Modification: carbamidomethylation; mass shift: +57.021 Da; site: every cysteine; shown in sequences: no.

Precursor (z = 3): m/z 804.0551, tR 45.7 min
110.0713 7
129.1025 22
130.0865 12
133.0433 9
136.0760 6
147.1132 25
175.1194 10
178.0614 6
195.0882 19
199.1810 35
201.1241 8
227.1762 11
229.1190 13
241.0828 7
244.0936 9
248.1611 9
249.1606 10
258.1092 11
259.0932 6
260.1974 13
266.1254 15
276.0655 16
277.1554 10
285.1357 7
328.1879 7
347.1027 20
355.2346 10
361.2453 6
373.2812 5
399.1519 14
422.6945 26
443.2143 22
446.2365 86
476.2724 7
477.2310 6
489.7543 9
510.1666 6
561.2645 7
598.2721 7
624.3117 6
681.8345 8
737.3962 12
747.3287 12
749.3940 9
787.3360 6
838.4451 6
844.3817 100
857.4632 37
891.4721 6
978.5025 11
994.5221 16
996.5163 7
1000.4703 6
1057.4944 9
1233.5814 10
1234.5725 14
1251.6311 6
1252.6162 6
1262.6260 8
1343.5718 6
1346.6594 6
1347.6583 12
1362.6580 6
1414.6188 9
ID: LQHSSALTASVEEGGVPGEDPSSR, probability 0.90
Calculated monoisotopic mass: 2409.1408 Da | Precursor mass error: +1.1 ppm | Explained intensity: 40% | Measured neutral mass: 2409.143 Da | Residues whose order the peaks leave open: L1-A6, A9-S10, V11-E13, G15-V16, G18-E19, P21-S23
Identified fragments: y1+ = 175.1194, y4+ = 446.2365, y5+ = 561.2645, y7+ = 747.3287, y8+ = 844.3817, y8++ = 422.6945, y10+ = 1000.4703, y11+ = 1057.4944, b6+ = 624.3117, b7+ = 737.3962, b8+ = 838.4451, b10+ = 996.5163, b9-H2O+ = 891.4721, b10-H2O+ = 978.5025, b10-H2O++ = 489.7543, int. EGG = 244.0936, int. PGED = 399.1519, immonium H = 110.0713

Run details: Biological source: Homo sapiens. Digestion: trypsin. Peptides were fragmented with HCD.